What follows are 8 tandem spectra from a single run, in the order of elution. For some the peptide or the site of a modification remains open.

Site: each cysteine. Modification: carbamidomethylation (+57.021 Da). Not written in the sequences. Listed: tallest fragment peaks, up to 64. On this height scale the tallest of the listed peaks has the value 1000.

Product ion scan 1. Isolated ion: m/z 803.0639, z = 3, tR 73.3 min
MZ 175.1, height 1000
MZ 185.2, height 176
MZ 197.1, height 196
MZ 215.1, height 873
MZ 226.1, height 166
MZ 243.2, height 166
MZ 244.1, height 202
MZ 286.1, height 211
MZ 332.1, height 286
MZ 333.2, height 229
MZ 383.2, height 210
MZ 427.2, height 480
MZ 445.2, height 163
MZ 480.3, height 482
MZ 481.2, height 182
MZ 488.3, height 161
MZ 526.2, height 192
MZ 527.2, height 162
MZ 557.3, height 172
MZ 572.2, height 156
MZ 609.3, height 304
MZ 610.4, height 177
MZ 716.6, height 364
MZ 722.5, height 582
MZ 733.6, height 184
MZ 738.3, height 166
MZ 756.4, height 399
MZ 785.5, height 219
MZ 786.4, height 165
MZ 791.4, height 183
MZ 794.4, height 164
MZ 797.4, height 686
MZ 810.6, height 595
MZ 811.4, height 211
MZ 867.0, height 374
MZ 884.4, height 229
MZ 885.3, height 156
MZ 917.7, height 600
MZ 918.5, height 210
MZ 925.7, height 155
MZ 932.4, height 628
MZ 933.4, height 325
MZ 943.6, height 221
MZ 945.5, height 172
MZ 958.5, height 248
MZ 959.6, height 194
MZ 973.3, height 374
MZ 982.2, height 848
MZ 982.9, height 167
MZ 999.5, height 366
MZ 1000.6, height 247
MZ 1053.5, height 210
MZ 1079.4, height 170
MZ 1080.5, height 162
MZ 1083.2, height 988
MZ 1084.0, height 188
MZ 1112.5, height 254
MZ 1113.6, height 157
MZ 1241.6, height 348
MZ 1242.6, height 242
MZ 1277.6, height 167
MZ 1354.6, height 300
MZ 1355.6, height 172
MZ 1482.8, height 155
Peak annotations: 333.2 y3, 480.3 y4, 609.3 y5, 756.4 y6, 884.4 y7, 999.5 y8, 1112.5 y9, 1241.6 y10, 1354.6 y11, 1482.8 y12, 810.6 y13++, 867.0 y14++, 917.7 y15++, 982.2 y16++, 1083.2 y17++, 722.5 y17+++, 243.2 b2, 445.2 b3, 1053.5 b8, 738.3 y6-H2O, 427.2 b3-H2O, 1277.6 b10-H2O, 215.1 a2, 797.4 p-H2O+++, 481.2 y4 isotope, 885.3 y7 isotope, 1000.6 y8 isotope, 1113.6 y9 isotope, 1242.6 y10 isotope, 1355.6 y11 isotope
What it could be: {"ELW(+15.99)ETLHQLEIDKFEFGEK": "probable"}
Formula: C111H163N25O35 | Calculated monoisotopic mass: 2406.1743 Da | Matched intensity: 58% | Taxon: Homo sapiens

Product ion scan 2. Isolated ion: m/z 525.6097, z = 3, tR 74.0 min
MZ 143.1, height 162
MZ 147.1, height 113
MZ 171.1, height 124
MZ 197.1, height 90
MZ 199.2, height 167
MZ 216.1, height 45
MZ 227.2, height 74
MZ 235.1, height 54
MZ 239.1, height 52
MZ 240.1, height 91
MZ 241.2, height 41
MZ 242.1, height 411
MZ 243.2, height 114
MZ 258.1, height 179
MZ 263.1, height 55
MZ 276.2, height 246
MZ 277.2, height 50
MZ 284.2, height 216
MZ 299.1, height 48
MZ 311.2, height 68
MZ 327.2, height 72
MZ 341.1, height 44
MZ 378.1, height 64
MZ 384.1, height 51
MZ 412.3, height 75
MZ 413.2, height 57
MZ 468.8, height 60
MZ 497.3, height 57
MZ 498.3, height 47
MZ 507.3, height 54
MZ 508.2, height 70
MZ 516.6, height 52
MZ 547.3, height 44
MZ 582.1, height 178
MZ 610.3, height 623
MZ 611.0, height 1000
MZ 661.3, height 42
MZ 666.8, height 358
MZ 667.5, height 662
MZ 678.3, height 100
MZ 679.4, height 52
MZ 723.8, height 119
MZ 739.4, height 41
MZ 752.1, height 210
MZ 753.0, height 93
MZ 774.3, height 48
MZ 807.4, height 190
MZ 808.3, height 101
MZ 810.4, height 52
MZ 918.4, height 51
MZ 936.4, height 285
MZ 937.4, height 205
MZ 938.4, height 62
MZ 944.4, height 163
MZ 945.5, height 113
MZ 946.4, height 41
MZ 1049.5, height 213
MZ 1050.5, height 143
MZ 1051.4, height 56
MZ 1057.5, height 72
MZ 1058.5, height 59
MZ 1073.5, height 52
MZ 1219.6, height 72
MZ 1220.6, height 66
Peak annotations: 147.1 y1, 276.2 y2, 547.3 y4, 678.3 y5, 807.4 y6, 936.4 y7, 468.8 y7++, 1049.5 y8, 582.1 y9++, 1219.6 y10, 610.3 y10++, 666.8 y11++, 723.8 y12++, 752.1 y13++, 242.1 b3, 412.3 b5, 258.1 y2-H2O, 661.3 y5-NH3, 918.4 y7-H2O, 507.3 b6-H2O, 327.2 a4, 679.4 y5 isotope, 808.3 y6 isotope, 937.4 y7 isotope, 1050.5 y8 isotope, 1220.6 y10 isotope
What it could be: {"AGLLGLLEEMRDEK selected as M+1": "probable"}
Formula: C67H116N18O23S | Calculated monoisotopic mass: 1572.8181 Da | Matched intensity: 49%

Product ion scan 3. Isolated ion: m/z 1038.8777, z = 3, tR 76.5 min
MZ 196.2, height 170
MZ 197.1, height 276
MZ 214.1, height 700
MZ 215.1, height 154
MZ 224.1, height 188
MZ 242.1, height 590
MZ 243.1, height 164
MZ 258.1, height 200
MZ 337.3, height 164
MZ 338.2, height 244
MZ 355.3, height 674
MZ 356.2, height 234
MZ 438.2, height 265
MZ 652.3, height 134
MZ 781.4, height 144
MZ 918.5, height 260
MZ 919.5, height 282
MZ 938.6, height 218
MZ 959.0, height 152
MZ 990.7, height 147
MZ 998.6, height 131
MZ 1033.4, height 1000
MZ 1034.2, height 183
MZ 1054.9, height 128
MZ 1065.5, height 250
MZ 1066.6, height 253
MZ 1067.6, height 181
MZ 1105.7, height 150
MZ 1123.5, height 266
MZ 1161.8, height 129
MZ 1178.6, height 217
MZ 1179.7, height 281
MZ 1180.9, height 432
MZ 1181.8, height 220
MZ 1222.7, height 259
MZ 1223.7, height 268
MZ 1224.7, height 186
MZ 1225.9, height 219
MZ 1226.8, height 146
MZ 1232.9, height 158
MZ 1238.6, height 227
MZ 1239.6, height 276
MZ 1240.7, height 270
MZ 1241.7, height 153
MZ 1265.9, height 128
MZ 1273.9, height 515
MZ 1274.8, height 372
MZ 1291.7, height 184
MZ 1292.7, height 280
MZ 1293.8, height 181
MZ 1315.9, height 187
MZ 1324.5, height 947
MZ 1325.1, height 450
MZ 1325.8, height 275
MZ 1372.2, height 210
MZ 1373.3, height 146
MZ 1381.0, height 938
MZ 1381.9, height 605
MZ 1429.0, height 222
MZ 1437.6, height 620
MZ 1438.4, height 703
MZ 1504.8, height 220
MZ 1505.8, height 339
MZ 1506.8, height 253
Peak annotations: 438.2 y3, 652.3 y5, 781.4 y6, 918.5 y7, 1065.5 y8, 1178.6 y9, 1291.7 y10, 1504.8 y13, 1123.5 y19++, 1180.9 y20++, 1238.6 y21++, 1273.9 y22++, 1324.5 y23++, 1381.0 y24++, 1437.6 y25++, 242.1 b2, 355.3 b3, 258.1 y2-NH3, 224.1 b2-H2O, 337.3 b3-H2O, 338.2 b3-NH3, 1222.7 b11-H2O, 214.1 a2, 998.6 a9, 356.2 b3 isotope
What it could be: {"QLLLTADDRVN(+0.98)PCIGGVILFHETLYQK": "favoured"}

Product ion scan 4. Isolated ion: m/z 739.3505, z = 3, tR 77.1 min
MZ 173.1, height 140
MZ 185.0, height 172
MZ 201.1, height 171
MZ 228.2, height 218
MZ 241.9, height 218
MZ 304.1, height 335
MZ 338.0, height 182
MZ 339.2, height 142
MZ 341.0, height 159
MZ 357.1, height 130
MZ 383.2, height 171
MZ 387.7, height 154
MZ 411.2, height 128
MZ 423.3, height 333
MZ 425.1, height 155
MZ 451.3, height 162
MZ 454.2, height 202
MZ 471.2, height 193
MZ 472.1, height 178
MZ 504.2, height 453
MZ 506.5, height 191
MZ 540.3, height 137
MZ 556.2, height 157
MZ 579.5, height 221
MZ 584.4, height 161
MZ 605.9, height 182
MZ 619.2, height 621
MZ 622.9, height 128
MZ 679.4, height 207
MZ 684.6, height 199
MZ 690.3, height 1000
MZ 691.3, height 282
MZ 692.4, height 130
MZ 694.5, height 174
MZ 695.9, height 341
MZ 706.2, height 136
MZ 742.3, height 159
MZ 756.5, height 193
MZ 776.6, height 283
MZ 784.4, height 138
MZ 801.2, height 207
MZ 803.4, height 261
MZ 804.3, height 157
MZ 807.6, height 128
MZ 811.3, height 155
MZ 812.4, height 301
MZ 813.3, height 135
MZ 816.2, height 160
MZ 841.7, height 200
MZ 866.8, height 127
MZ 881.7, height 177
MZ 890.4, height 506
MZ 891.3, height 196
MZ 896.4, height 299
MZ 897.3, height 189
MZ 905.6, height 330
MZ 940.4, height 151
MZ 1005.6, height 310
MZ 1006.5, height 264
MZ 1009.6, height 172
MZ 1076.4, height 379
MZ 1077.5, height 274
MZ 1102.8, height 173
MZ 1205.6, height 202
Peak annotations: 304.1 y2, 504.2 y4, 619.2 y5, 690.3 y6, 803.4 y7, 890.4 y8, 1005.6 y9, 1076.4 y10, 1205.6 y11, 471.2 b4, 584.4 b5, 812.4 b7, 940.4 b8, 454.2 b4-NH3, 556.2 a5, 784.4 a7, 691.3 y6 isotope, 804.3 y7 isotope, 813.3 b7 isotope, 891.3 y8 isotope, 1077.5 y10 isotope
What it could be: {"NDLQLQ(+0.98)VQAEADSLADAEER": "uncertain", "NDLQLQVQ(+0.98)AEADSLADAEER": "outside chance", "NDLQLQVQAEADSLADAEER selected as M+1": "outside chance", "NDLQ(+0.98)LQVQAEADSLADAEER": "outside chance"}
Taxon: Homo sapiens

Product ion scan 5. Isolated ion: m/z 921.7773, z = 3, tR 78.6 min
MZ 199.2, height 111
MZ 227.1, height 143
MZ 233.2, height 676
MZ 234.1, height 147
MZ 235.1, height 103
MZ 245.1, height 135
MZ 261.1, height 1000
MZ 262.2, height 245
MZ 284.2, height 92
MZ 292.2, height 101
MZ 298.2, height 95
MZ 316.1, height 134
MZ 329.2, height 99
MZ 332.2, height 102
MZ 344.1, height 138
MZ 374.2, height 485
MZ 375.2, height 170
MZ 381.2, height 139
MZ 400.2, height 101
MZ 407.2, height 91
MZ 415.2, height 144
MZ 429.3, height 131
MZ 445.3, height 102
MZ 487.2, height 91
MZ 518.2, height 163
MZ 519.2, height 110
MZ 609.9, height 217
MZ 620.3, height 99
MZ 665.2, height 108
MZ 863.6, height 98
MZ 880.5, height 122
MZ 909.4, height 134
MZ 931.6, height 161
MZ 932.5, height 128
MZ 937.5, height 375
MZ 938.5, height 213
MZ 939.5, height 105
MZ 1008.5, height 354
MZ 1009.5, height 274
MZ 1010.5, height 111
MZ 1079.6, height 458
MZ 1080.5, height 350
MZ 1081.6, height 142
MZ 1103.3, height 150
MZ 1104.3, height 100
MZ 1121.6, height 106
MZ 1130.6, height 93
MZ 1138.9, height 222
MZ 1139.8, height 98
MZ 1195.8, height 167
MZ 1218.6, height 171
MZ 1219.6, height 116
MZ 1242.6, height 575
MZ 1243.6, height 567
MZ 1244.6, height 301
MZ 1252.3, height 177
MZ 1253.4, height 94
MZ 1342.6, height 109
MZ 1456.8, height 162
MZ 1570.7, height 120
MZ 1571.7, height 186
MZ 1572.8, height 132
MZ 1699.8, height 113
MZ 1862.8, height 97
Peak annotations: 381.2 y3, 518.2 y4, 665.2 y5, 880.5 y7, 937.5 y8, 1008.5 y9, 1079.6 y10, 1242.6 y11, 1456.8 y13, 1571.7 y14, 1699.8 y15, 1862.8 y16, 1103.3 y19++, 1138.9 y20++, 1195.8 y21++, 1252.3 y22++, 261.1 b2, 374.2 b3, 487.2 b4, 233.2 a2, 375.2 b3 isotope, 938.5 y8 isotope, 1009.5 y9 isotope, 1080.5 y10 isotope, 1243.6 y11 isotope, 1572.8 y14 isotope
What it could be: {"LFLLADEVYQDN(+0.98)VYAAGSQFHSFK": "favoured", "LFLLADEVYQ(+0.98)DNVYAAGSQFHSFK": "outside chance", "LFLLADEVYQDNVYAAGSQ(+0.98)FHSFK": "outside chance"}
Taxon: Homo sapiens

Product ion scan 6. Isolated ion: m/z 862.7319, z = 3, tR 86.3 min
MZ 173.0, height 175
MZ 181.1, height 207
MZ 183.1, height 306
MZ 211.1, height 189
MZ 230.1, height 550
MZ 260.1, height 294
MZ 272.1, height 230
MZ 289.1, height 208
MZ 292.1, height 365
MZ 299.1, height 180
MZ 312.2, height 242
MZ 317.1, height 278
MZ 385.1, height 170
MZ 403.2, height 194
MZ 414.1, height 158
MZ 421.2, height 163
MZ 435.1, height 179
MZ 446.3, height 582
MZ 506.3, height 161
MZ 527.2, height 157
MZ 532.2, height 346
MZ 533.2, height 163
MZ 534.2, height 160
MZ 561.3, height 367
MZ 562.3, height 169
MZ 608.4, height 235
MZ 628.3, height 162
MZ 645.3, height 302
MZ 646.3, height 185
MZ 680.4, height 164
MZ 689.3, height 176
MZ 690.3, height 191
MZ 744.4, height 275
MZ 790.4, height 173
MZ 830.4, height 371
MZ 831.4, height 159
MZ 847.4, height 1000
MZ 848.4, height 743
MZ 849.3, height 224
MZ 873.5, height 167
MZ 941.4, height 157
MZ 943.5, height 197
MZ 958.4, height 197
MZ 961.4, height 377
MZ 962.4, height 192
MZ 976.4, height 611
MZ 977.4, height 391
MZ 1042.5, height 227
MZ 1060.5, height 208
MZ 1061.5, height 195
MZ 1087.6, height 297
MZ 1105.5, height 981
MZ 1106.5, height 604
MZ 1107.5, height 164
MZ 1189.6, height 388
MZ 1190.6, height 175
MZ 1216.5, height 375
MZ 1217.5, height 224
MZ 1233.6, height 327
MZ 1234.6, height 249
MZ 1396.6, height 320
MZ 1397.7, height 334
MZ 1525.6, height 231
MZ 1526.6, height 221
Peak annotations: 260.1 y2, 446.3 y3, 561.3 y4, 689.3 y5, 790.4 y6, 847.4 y7, 976.4 y8, 1105.5 y9, 1234.6 y10, 1397.7 y11, 173.0 b2, 230.1 b3, 317.1 b4, 414.1 b5, 527.2 b6, 628.3 b7, 961.4 b10, 1060.5 b11, 1189.6 b12, 958.4 y8-H2O, 1216.5 y10-H2O, 690.3 y11-H2O++, 299.1 b4-H2O, 943.5 b10-H2O, 289.1 a4, 830.4 b9-H2O or y7-NH3, 562.3 y4 isotope, 962.4 b10 isotope, 977.4 y8 isotope, 1106.5 y9 isotope, 1190.6 b12 isotope
What it could be: {"DGGSPITGYLVEYQ(+0.98)EEGTQDWIK": "favoured", "DGGSPITGYLVEYQEEGTQDWIK selected as M+1": "outside chance"}
Taxon: Homo sapiens

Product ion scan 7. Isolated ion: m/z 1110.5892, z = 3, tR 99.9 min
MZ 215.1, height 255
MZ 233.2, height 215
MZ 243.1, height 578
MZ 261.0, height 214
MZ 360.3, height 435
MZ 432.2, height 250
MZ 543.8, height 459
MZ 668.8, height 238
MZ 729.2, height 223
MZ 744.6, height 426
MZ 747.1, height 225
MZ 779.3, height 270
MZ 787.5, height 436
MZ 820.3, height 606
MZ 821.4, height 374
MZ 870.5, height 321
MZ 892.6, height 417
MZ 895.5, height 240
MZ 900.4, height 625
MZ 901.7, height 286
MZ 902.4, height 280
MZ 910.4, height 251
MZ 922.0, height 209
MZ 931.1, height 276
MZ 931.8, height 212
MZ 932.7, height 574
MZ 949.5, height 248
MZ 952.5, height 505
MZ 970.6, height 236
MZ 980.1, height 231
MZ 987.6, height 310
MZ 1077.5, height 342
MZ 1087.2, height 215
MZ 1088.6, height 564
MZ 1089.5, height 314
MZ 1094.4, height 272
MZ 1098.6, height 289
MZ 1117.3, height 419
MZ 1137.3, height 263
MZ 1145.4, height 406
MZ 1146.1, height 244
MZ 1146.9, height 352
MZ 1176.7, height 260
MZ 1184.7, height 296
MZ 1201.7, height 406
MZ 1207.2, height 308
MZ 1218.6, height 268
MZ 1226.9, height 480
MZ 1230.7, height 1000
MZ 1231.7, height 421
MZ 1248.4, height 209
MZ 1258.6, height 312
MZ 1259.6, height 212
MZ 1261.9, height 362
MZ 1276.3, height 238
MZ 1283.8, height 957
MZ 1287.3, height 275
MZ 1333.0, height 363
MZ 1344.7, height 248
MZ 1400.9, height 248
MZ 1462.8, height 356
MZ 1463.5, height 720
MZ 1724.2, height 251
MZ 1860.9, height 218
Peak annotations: 432.2 y4, 900.4 y8, 1088.6 y10, 1201.7 y11, 1258.6 y12, 1226.9 y22++, 1333.0 y24++, 1462.8 y26++, 243.1 b2, 980.1 b16++, 1184.7 y11-NH3, 1230.7 b10-H2O, 215.1 a2, 1089.5 y10 isotope, 1231.7 b10-H2O isotope, 1259.6 y12 isotope
What it could be: {"EIYPYVIQELRPTLNELGISTPEELGLDK": "outside chance"}

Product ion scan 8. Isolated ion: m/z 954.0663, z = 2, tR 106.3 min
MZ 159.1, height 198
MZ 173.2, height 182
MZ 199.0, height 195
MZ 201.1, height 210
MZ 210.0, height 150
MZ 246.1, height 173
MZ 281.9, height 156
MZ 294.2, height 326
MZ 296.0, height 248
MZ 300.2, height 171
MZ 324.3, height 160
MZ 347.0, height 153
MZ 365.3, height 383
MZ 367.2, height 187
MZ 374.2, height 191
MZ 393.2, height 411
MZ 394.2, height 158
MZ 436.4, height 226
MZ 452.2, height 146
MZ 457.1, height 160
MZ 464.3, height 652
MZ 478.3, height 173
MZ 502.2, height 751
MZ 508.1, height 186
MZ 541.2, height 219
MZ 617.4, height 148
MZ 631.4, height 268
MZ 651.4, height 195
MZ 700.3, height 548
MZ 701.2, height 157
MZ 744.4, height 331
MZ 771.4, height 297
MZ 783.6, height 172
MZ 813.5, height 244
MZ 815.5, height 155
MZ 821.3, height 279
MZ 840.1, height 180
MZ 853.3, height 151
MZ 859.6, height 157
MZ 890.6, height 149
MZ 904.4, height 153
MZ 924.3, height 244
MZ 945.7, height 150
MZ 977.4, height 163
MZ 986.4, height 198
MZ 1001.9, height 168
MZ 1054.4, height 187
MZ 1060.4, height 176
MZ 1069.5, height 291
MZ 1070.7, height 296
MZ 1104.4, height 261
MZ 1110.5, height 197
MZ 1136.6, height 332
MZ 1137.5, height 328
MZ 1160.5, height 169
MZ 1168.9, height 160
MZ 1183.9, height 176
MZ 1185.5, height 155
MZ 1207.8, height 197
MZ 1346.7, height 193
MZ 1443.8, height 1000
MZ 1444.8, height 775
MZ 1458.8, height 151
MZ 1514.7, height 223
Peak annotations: 502.2 y4, 700.3 y6, 813.5 y7, 1136.6 y10, 1346.7 y12, 1443.8 y13, 1514.7 y14, 294.2 b3, 393.2 b4, 464.3 b5, 771.4 b8, 1207.8 b12, 701.2 y6 isotope, 1444.8 y13 isotope
What it could be: {"PPVVAPPIPLLLPTPEEK": "probable"}
Formula: C92H151N19O24 | Calculated monoisotopic mass: 1906.1179 Da | Matched intensity: 38% | Taxon: Homo sapiens | Specificity: one end was not made by the enzyme

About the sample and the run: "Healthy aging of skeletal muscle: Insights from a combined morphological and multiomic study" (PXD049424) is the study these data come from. The sample was prepared from Homo sapiens. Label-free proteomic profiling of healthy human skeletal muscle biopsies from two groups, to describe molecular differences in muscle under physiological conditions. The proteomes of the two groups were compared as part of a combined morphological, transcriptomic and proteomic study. The proteins underwent trypsin digestion. Fragment spectra were generated by HCD and measured on Orbitrap Fusion Lumos. Low-resolution MS/MS; allow 0.5 m/z on fragment masses.